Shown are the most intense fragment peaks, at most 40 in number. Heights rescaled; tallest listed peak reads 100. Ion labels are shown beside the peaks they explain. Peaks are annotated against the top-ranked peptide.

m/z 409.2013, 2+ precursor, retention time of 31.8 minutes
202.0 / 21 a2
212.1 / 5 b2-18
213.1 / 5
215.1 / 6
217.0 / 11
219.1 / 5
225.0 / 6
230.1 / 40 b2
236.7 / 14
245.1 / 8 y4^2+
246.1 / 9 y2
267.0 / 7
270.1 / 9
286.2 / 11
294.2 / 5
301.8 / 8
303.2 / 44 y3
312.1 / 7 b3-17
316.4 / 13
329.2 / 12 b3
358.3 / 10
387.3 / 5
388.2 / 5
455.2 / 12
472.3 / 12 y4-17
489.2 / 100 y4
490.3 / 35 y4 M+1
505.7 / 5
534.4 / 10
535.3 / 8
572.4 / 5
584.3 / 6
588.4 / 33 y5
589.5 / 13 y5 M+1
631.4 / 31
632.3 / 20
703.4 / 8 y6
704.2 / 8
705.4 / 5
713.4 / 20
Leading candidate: NDVWGAR
Match confidence: 99%
Could also be: none close
Elemental formula: C35H52N12O11; Intensity explained: 58%; Cleavages seen: 5 of 6; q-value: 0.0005; Measured neutral mass: 816.388 Da

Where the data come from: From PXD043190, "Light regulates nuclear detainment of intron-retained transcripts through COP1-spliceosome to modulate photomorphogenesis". This sample is of Arabidopsis thaliana origin. Immunoprecipitation of tagged DCS proteins, on-bead Lys-C/trypsin digestion, StageTip cleanup; Easy-nLC 1200 with a 35 cm C18 column, 75 min gradient; Orbitrap Eclipse DDA with HCD fragmentation and ion-trap MS2. The sample: genotype: DCS6 overexpression (YFP tag); treatment: immunoprecipitation bait DCS6 (YFP tag). The peptides result from digestion with trypsin. The fragmentation method was HCD. Fragment m/z values are accurate only to about 0.5.